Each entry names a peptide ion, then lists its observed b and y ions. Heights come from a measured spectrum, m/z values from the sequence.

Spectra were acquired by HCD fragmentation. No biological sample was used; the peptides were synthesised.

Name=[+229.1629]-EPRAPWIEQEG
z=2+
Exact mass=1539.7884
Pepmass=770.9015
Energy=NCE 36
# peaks
205.082: 600 [y2]
333.140: 1300 [y3]
359.213: 7998 [b1]
483.772: 3701 [b6 2+]
540.314: 3701 [b7 2+]
604.835: 10000 [b8 2+]
612.367: 1200 [b3]
668.864: 7202 [b9 2+]
683.404: 1200 [b4]
733.385: 4099 [b10 2+]
966.536: 1500 [b6]
1079.620: 2200 [b7]
1182.590: 5898 [y10]
1208.662: 1899 [b8]
END

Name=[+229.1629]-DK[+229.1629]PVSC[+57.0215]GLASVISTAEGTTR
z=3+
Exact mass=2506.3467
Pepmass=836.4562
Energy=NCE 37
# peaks
175.119: 1300 [y1]
276.167: 400 [y2]
345.197: 2600 [b1]
351.731: 1400 [b2 2+]
400.258: 400 [b3 2+]
434.236: 3000 [y4]
449.792: 1899 [b4 2+]
493.308: 1100 [b5 2+]
563.278: 600 [y5]
573.323: 2400 [b6 2+]
601.834: 10000 [b7 2+]
634.315: 1100 [y6]
658.376: 8501 [b8 2+]
693.894: 6602 [b9 2+]
702.455: 1000 [b2]
735.363: 1400 [y7]
737.410: 6401 [b10 2+]
786.945: 1500 [b11 2+]
822.395: 5200 [y8]
843.487: 800 [b12 2+]
887.003: 200 [b13 2+]
898.576: 400 [b4]
935.479: 4800 [y9]
985.608: 300 [b5]
1034.548: 1400 [y10]
1082.086: 600 [y19 2+]
1121.580: 3000 [y11]
1167.125: 300 [b19 2+]
1192.617: 2300 [y12]
1202.660: 600 [b7]
1305.701: 200 [y13]
1315.744: 400 [b8]
1362.722: 500 [y14]
1522.753: 200 [y15]
1609.785: 200 [y16]
1805.906: 200 [y18]
END

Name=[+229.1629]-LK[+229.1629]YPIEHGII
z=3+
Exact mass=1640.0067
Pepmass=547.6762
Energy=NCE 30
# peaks
132.102: 323 [y1]
245.186: 645 [y2]
432.291: 1290 [b3 2+]
439.266: 645 [y4]
537.360: 2581 [b5 2+]
601.881: 10000 [b6 2+]
670.411: 1935 [b7 2+]
698.921: 3547 [b8 2+]
END

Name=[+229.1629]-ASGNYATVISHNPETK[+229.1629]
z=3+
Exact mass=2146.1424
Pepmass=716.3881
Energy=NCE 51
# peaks
301.207: 2000 [b1]
376.276: 1899 [y1]
388.239: 1400 [b2]
445.261: 1600 [b3]
477.323: 2300 [y2]
559.304: 10000 [b4]
606.366: 700 [y3]
703.419: 2100 [y4]
722.367: 5000 [b5]
793.404: 3201 [b6]
817.462: 200 [y5]
894.452: 2300 [b7]
993.520: 400 [b8]
1106.604: 100 [b9]
END

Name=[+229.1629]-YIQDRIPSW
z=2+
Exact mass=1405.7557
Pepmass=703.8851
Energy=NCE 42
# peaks
205.097: 2000 [y1]
292.129: 5098 [y2]
389.182: 4399 [y3]
393.234: 10000 [b1]
451.230: 400 [y7 2+]
453.256: 9199 [b5 2+]
502.266: 400 [y4]
506.318: 7598 [b2]
509.798: 300 [b6 2+]
558.324: 400 [b7 2+]
601.840: 600 [b8 2+]
634.376: 3999 [b3]
658.367: 4500 [y5]
749.403: 7500 [b4]
773.394: 600 [y6]
901.453: 900 [y7]
905.504: 400 [b5]
1014.537: 1500 [y8]
1018.588: 200 [b6]
END

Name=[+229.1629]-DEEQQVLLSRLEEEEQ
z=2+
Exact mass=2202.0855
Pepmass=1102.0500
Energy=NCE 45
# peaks
147.076: 2000 [y1]
276.119: 300 [y2]
345.197: 10000 [b1]
474.240: 5098 [b2]
603.282: 6099 [b3]
714.388: 200 [b10 2+]
731.341: 5200 [b4]
859.399: 6499 [b5]
932.432: 200 [y7]
958.468: 2600 [b6]
1019.464: 300 [y8]
1071.552: 1200 [b7]
1132.548: 200 [y9]
1184.636: 200 [b8]
1245.632: 300 [y10]
1271.668: 200 [b9]
1344.701: 300 [y11]
1472.759: 300 [y12]
1600.818: 200 [y13]
END

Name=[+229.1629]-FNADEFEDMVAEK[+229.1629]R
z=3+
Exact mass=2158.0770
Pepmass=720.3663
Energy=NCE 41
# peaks
175.119: 6299 [y1]
266.692: 5400 [y2 2+]
331.213: 300 [y3 2+]
366.732: 800 [y4 2+]
377.239: 4199 [b1]
416.266: 1000 [y5 2+]
481.786: 9600 [y6 2+]
491.282: 3999 [b2]
532.377: 2500 [y2]
539.300: 1801 [y7 2+]
562.319: 2800 [b3]
603.821: 500 [y8 2+]
661.419: 6899 [y3]
677.346: 10000 [b4]
732.457: 2100 [y4]
741.877: 1600 [y10 2+]
799.390: 400 [y11 2+]
806.388: 7300 [b5]
831.525: 1100 [y5]
834.909: 500 [y12 2+]
891.930: 1000 [y13 2+]
953.457: 1700 [b6]
962.565: 2000 [y6]
992.990: 900 [b13 2+]
1077.592: 1100 [y7]
1082.499: 700 [b7]
1197.526: 4500 [b8]
1206.635: 800 [y8]
1328.567: 800 [b9]
1353.703: 700 [y9]
1427.635: 200 [b10]
1482.746: 400 [y10]
1597.773: 300 [y11]
1627.715: 300 [b12]
END

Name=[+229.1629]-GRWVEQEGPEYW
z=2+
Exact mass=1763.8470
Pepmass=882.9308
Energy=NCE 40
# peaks
205.097: 4800 [y1]
287.192: 1100 [b1]
368.160: 3201 [y2]
443.293: 3899 [b2]
493.274: 4500 [b6 2+]
557.796: 5601 [b7 2+]
586.307: 10000 [b8 2+]
629.372: 1000 [b3]
634.833: 3501 [b9 2+]
699.354: 3899 [b10 2+]
857.483: 4399 [b5]
985.542: 2200 [b6]
1114.584: 2300 [b7]
1171.606: 2100 [b8]
END

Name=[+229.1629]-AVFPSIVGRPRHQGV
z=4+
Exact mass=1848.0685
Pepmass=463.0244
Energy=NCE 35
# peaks
118.086: 200 [y1]
301.207: 3401 [b1]
400.276: 10000 [b2]
434.918: 600 [y12 3+]
440.225: 400 [y4]
453.754: 1100 [y8 2+]
503.289: 2700 [y9 2+]
547.344: 5098 [b3]
559.831: 2700 [y10 2+]
578.004: 100 [b14 3+]
603.347: 6602 [y11 2+]
651.873: 5601 [y12 2+]
693.379: 700 [y6]
725.407: 100 [y13 2+]
731.429: 500 [b5]
END

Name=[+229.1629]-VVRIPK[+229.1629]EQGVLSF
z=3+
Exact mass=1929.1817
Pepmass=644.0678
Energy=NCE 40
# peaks
166.086: 10000 [y1]
253.118: 9399 [y2]
292.708: 2700 [b3 2+]
329.239: 2900 [b1]
366.202: 400 [y3]
428.307: 1700 [b2]
576.405: 600 [b6 2+]
584.408: 1000 [b3]
640.926: 2300 [b7 2+]
704.956: 4500 [b8 2+]
733.466: 8799 [b9 2+]
751.948: 400 [y11 2+]
783.001: 4600 [b10 2+]
794.545: 300 [b5]
801.482: 400 [y12 2+]
839.543: 800 [b11 2+]
1233.704: 400 [y9]
END

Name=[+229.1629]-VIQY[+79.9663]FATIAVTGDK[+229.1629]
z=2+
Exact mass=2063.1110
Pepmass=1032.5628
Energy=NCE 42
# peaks
329.239: 10000 [b1]
376.276: 7300 [y1]
442.323: 5400 [b2]
491.303: 800 [y2]
548.324: 2200 [y3]
570.381: 4700 [b3]
649.372: 3101 [y4]
748.440: 1300 [y5]
813.411: 2100 [b4]
819.477: 1801 [y6]
960.479: 1300 [b5]
1031.516: 1100 [b6]
1033.609: 500 [y8]
1104.646: 400 [y9]
1132.564: 400 [b7]
1245.648: 100 [b8]
1251.715: 200 [y10]
1316.685: 300 [b9]
END

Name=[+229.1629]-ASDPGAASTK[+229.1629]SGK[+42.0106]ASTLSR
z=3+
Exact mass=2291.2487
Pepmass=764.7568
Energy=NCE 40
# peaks
175.119: 1700 [y1]
262.151: 200 [y2]
301.207: 1500 [b1]
375.235: 200 [y3]
388.239: 1000 [b2]
503.266: 10000 [b3]
563.315: 400 [y5]
634.352: 500 [y6]
657.341: 800 [b5]
703.912: 300 [y11 2+]
716.396: 300 [b11 2+]
728.378: 800 [b6]
744.907: 300 [b12 2+]
747.428: 500 [y12 2+]
782.946: 400 [y13 2+]
799.415: 500 [b7]
818.465: 300 [y14 2+]
829.959: 600 [b13 2+]
861.479: 600 [y8]
865.478: 400 [b14 2+]
895.502: 6299 [y16 2+]
908.994: 300 [b15 2+]
948.511: 800 [y9]
987.494: 300 [b9]
1059.576: 500 [b18 2+]
1493.849: 200 [y12]
1635.923: 300 [y14]
END

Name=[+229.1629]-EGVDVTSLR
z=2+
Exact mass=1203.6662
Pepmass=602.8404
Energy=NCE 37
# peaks
175.119: 4199 [y1]
288.203: 500 [y2]
359.213: 1500 [b1]
375.235: 400 [y3]
416.234: 1000 [b2]
476.283: 600 [y4]
515.303: 1200 [b3]
575.351: 7402 [y5]
630.330: 10000 [b4]
690.378: 800 [y6]
729.398: 2600 [b5]
789.446: 300 [y7]
830.446: 1700 [b6]
846.468: 2700 [y8]
917.478: 1801 [b7]
END

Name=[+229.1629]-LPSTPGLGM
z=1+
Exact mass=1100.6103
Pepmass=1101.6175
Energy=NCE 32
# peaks
207.080: 300 [y2]
320.164: 400 [y3]
343.254: 10000 [b1]
377.185: 200 [y4]
440.307: 700 [b2]
474.238: 8599 [y5]
527.339: 2700 [b3]
575.286: 1600 [y6]
628.387: 7900 [b4]
759.371: 5098 [y8]
782.461: 1400 [b6]
895.545: 2100 [b7]
952.567: 1100 [b8]
END